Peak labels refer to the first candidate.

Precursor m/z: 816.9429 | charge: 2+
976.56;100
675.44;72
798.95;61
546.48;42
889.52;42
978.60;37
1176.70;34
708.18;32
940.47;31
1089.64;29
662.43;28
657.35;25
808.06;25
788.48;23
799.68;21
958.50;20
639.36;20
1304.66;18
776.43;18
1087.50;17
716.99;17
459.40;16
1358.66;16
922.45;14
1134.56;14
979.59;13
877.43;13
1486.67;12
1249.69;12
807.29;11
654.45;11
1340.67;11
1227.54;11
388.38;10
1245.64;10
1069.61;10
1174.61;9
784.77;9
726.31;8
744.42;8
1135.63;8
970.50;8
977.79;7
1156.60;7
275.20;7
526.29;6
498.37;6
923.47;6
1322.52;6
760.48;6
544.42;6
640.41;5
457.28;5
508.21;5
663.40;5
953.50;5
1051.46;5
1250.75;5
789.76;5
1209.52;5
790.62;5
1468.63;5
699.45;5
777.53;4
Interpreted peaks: {"275.20": "y2 +QK", "388.38": "y3 +I", "459.40": "y4 +A", "546.48": "y5 +S", "675.44": "y6 +E", "788.48": "y7 +I", "889.52": "y8 +T", "976.56": "y9 +S", "1089.64": "y10 +L", "1176.70": "y11 +S", "1304.66": "y12 +Q", "716.99": "y13++ +Q", "760.48": "y14++ +S", "457.28": "b4", "544.42": "b5 +S", "657.35": "b6 +L", "744.42": "b7 +S", "958.50": "b9 +TI", "1087.50": "b10 +E", "1174.61": "b11 +S", "1245.64": "b12 +A", "1358.66": "b13 +I", "1486.67": "b14 +Q", "526.29": "b5-H2O", "639.36": "b6-H2O", "726.31": "b7-H2O", "940.47": "b9-H2O", "1069.61": "b10-H2O", "1156.60": "b11-H2O", "1340.67": "b13-H2O", "808.06": "p-H2O++"}
Peptide call: LSQQSLSTIESAIQK
Estimated confidence: secure, 99%
PTMs: none
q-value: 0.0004
Measured neutral mass: 1631.871 Da

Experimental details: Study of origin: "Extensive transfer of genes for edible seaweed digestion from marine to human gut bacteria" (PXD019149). Species: Bacteroides thetaiotaomicron. The sample: strain: 3731. The proteins had been digested by trypsin. Instrument used: LTQ Orbitrap Classic. Fragmentation used: CID. Fragments were measured at unit resolution, so match them within 0.5 m/z.